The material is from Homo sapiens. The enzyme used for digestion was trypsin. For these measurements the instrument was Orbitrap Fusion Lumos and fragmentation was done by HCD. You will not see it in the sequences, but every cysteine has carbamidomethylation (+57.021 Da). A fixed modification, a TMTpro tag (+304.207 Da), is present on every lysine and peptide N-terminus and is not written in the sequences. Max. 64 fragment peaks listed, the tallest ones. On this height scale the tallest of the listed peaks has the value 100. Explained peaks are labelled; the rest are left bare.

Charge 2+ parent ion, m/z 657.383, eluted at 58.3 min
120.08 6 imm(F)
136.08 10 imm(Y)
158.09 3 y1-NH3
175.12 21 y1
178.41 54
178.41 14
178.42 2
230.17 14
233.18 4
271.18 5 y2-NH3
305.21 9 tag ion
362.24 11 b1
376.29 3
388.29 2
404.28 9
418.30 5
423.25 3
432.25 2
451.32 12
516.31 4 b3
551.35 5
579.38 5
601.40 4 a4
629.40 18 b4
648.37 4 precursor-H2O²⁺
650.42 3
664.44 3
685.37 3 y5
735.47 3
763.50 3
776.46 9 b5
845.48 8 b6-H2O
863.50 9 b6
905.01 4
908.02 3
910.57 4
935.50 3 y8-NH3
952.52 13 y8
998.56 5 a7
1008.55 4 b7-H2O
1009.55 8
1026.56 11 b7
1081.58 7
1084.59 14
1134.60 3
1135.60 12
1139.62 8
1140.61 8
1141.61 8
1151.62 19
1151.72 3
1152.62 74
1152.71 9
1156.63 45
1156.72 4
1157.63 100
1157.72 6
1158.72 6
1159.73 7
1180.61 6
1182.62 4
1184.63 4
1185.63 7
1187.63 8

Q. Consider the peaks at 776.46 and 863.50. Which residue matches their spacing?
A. The gap equals 87.04 and corresponds to serine (S), which has a residue mass of 87.03.

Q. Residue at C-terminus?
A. Arginine, symbol R.

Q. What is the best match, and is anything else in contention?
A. GPGLFSYIR
Chance of being right: 0.99
Next best: none